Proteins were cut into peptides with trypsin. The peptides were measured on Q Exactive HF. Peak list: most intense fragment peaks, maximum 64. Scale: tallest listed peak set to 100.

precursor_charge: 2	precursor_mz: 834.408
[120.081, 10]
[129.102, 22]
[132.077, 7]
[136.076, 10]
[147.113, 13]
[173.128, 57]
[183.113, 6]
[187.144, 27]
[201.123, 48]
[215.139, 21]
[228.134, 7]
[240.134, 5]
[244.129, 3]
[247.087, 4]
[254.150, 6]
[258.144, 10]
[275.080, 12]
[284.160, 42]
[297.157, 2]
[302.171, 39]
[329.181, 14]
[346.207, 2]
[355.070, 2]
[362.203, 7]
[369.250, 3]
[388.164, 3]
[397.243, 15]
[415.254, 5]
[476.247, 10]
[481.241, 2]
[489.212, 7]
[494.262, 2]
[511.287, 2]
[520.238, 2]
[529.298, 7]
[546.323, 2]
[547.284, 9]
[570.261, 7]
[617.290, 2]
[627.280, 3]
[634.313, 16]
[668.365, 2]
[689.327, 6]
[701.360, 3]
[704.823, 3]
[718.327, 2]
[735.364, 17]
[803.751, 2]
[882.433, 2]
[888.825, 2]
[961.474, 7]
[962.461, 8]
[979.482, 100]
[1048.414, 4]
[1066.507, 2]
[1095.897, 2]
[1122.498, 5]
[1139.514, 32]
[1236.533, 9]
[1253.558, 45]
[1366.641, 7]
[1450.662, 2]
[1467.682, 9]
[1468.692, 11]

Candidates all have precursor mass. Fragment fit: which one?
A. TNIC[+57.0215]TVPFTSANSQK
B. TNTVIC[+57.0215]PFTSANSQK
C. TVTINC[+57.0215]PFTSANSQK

C
Count the b and y ions that match: 11 for A, 12 for B and 19 for C.

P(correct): 99%
Fragment matches:
Imm-F	120.081
y1-H2O+	129.102
y1+	147.113
a2+	173.128
b2-H2O+	183.113
internal TI-CO	187.144
b2+	201.123
internal TI	215.139
internal IN	228.134
internal NC[+57.0215]-CO	247.087
y2-NH3+	258.144
internal NC[+57.0215]	275.080
b3-H2O+	284.160
b3+	302.171
internal TIN	329.181
y3+	362.203
internal INC[+57.0215]	388.164
b4-H2O+	397.243
b4+	415.254
y4+	476.247
y9-H2O++	481.241
internal TINC[+57.0215]	489.212
b5-H2O+	511.287
b5+	529.298
y5+	547.284
y10++	570.261
y6-NH3+	617.290
y11++	627.280
y6+	634.313
b6+	689.327
y7+	735.364
y8+	882.433
y9-H2O+	961.474
y9-NH3+	962.461
y9+	979.482
y10+	1139.514
y11-NH3+	1236.533
y11+	1253.558
y12+	1366.641
y13-NH3+	1450.662
y13+	1467.682
y13+ 13C	1468.692